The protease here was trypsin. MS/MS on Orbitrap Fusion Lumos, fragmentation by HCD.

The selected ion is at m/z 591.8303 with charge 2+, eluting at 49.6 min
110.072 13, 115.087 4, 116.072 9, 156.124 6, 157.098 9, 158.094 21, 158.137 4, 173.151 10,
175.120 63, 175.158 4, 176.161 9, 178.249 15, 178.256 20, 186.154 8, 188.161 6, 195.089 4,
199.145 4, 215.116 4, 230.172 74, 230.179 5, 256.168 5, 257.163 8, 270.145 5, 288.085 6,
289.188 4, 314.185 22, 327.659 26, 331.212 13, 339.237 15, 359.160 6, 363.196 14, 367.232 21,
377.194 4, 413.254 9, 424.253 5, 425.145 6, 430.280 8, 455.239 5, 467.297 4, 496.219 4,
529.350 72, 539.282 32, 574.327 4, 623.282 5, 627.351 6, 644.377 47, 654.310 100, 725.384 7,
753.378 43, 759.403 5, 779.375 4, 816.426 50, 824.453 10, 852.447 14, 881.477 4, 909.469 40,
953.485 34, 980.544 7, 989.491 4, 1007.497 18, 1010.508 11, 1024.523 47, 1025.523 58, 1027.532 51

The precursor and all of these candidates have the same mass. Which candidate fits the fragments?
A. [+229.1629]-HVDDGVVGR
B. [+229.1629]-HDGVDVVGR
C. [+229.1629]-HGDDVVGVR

Option C, [+229.1629]-HGDDVVGVR. Ion matches (b and y): 8 for A, 10 for B and 17 for C.

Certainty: 0.99
Fragment annotation: 110.072 = immonium H | 157.098 = int VG | 158.094 = y1-NH3 | 175.120 = y1 | 199.145 = int VV | 230.172 = tag ion | 256.168 = int VVG | 257.163 = y2-NH3 | 288.085 = int GDD | 314.185 = y3-NH3 | 327.659 = b4(2+) | 331.212 = y3 | 339.237 = a1 | 367.232 = b1 | 377.194 = b5(2+) | 413.254 = y4-NH3 | 424.253 = b2 | 430.280 = y4 | 455.239 = b7(2+) | 529.350 = y5 | 539.282 = b3 | 627.351 = y6-NH3 | 644.377 = y6 | 654.310 = b4 | 725.384 = a5 | 753.378 = b5 | 759.403 = y7 | 816.426 = y8 | 824.453 = a6 | 852.447 = b6 | 881.477 = a7 | 909.469 = b7